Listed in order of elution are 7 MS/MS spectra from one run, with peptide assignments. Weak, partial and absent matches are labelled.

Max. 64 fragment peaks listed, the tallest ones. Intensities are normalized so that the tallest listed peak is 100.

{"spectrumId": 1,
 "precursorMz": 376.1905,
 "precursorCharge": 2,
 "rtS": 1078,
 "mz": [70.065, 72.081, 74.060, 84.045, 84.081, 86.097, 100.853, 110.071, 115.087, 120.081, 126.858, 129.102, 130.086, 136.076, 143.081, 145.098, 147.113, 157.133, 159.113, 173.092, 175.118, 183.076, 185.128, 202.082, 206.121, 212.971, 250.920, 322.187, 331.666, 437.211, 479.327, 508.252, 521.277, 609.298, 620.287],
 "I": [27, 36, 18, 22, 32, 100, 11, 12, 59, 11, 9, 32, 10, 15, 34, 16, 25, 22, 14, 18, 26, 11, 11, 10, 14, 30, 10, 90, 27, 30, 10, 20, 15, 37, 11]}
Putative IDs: {"AATADFR": "very strong"}
Assigned peaks: 175.118 y(1), 322.187 y(2), 437.211 y(3), 508.252 y(4), 609.298 y(5), 143.081 b(2), 331.666 y(6)-H2O++, 115.087 a(2), 74.060 imm T, 120.081 imm F

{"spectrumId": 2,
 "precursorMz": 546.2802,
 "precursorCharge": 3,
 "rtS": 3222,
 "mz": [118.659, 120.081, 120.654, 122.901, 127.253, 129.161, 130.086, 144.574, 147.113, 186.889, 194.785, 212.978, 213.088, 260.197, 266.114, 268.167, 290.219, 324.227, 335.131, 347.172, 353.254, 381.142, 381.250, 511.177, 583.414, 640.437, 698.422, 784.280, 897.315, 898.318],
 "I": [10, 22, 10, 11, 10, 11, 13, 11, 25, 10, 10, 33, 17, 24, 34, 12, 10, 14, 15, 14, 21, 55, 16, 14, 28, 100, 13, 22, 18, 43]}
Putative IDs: {"HN[Deamidated]EETGDNVGPLIIK": "strong"}
Assigned peaks: 147.113 y(1), 260.197 y(2), 583.414 y(5), 640.437 y(6), 511.177 b(4), 335.131 b(6)++, 784.280 b(7), 898.318 b(8), 130.086 y(1)-NH3, 268.167 internal GPL, 324.227 internal PLI, 381.250 internal GPLI

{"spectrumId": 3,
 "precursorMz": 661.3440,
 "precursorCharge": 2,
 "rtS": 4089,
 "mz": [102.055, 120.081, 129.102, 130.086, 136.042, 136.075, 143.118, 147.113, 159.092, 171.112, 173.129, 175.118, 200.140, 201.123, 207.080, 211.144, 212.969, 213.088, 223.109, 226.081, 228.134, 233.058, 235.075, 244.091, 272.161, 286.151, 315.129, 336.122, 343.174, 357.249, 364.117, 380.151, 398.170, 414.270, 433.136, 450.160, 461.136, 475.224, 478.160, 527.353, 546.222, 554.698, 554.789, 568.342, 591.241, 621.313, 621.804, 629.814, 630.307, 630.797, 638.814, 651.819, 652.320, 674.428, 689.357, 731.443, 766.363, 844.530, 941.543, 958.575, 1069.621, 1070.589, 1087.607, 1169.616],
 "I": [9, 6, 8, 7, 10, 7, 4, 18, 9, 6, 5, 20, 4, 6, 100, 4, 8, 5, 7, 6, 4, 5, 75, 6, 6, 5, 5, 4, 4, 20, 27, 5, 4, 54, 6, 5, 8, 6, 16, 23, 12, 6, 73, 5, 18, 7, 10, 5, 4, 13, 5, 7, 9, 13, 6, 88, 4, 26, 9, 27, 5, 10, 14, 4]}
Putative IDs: {"M[Dioxidation]AENLGFLGPLK": "strong"}
Assigned peaks: 147.113 y(1), 357.249 y(3), 414.270 y(4), 527.353 y(5), 674.428 y(6), 731.443 y(7), 844.530 y(8), 958.575 y(9), 1087.607 y(10), 235.075 b(2), 364.117 b(3), 478.160 b(4), 591.241 b(5), 129.102 y(1)-H2O, 130.086 y(1)-NH3, 941.543 y(9)-NH3, 1070.589 y(10)-NH3, 461.136 b(4)-NH3, 136.042 a(1), 207.080 a(2), 336.122 a(3), 143.118 internal LG-CO, 171.112 internal LG, 200.140 internal NL-CO, 211.144 internal PL, 226.081 internal EN-H2O, 228.134 internal NL, 244.091 internal EN, 315.129 internal AEN, 102.055 imm E, 120.081 imm F

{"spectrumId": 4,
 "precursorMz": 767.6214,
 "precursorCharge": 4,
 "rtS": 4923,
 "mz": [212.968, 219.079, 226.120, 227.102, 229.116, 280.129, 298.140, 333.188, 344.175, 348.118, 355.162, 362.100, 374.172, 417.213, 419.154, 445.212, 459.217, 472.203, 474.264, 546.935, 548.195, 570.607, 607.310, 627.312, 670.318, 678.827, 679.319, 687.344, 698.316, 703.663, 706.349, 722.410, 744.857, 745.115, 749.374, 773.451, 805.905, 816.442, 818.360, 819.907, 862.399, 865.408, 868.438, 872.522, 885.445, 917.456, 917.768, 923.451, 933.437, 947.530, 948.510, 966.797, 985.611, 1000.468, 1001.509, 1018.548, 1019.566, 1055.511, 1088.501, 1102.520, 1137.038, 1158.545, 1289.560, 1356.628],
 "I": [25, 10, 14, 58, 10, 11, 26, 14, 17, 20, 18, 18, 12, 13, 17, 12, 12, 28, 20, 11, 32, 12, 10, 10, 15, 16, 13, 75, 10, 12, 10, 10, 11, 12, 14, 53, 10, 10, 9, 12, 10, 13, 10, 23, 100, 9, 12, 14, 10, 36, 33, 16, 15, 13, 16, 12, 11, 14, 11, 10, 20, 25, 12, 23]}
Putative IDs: {"APEFSIFVLHAC[Propionamide]AHNPTGTDPTPEQWK at M+3": "strong"}
Assigned peaks: 333.188 y(2), 687.344 y(5), 344.175 y(5)++, 885.445 y(7), 1000.468 y(8), 1158.545 y(10), 1356.628 y(12), 678.827 y(12)++, 1137.038 y(20)++, 298.140 b(3), 445.212 b(4), 670.318 y(5)-NH3, 280.129 b(3)-H2O, 627.312 b(6)-H2O, 417.213 a(4), 355.162 internal PEQ, 374.172 internal PEF, 472.203 internal PTGTD

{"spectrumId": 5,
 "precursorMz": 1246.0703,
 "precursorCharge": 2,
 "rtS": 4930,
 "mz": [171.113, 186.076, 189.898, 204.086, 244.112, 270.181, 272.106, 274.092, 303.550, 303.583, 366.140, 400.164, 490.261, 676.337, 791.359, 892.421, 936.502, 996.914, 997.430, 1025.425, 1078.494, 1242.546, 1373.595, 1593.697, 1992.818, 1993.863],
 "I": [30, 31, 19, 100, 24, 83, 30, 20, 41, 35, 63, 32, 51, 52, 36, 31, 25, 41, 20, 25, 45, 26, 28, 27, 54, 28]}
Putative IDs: {"GIVLDPC[Propionamide]Q[Deamidated]GYMYWTDWGTNAK at M+1": "moderate", "GIVLDPC[Propionamide]QGYMYWTDWGTNAK at M+2": "very weak"}
Assigned peaks (best match): 490.261 y(5), 676.337 y(6), 791.359 y(7), 892.421 y(8), 1078.494 y(9), 1992.818 y(16), 996.914 y(16)++, 171.113 b(2), 270.181 b(3), 244.112 internal PC[Propionamide]-CO, 272.106 internal PC[Propionamide]

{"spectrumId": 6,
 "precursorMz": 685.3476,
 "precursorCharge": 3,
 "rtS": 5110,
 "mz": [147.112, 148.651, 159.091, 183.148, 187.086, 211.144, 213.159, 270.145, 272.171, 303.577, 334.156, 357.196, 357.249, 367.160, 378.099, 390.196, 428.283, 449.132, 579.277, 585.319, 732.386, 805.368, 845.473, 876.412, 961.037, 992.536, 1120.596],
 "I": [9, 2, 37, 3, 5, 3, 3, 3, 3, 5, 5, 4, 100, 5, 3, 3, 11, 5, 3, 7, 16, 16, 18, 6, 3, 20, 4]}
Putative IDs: {"KEDLVFIFWAPEC[Trioxidation]APLK": "strong"}
Assigned peaks: 147.112 y(1), 357.249 y(3), 428.283 y(4), 579.277 y(5), 805.368 y(7), 876.412 y(8), 187.086 b(3)++, 585.319 b(5), 732.386 b(6), 845.473 b(7), 992.536 b(8), 183.148 internal PL-CO, 211.144 internal PL, 213.159 internal LV, 449.132 internal APEC[Trioxidation], 159.091 imm W

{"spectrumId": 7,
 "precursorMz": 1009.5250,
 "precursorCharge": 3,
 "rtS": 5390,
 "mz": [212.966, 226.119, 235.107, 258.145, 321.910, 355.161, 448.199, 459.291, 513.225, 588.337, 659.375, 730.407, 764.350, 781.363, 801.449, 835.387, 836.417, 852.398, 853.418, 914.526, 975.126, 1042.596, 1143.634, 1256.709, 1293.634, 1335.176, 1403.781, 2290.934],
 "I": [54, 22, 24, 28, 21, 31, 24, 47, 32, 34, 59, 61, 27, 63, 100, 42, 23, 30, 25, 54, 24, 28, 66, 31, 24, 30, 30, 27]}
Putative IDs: {"SFFWNVAPGAESAVASFITQLAAAEALQK at M+2": "strong"}
Assigned peaks: 459.291 y(4), 588.337 y(5), 659.375 y(6), 730.407 y(7), 801.449 y(8), 914.526 y(9), 1042.596 y(10), 1143.634 y(11), 1256.709 y(12), 1403.781 y(13), 235.107 b(2), 781.363 b(6), 852.398 b(7), 258.145 y(2)-NH3, 764.350 b(6)-NH3, 835.387 b(7)-NH3, 226.119 internal APG, 355.161 internal PGAE, 448.199 internal FWN, 513.225 internal PGAESA

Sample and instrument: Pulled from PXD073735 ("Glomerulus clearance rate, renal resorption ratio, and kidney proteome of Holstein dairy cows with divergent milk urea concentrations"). Source organism: Bos taurus. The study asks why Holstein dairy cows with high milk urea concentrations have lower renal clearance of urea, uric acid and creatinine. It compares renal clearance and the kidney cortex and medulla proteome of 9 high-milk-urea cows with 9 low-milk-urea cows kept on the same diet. Sample conditions: strain: German Holstein; material: kidney cortex and medulla; medium: total mixed ration, 15% crude protein. Protein digestion was performed with trypsin. MS/MS acquired on Q Exactive HF.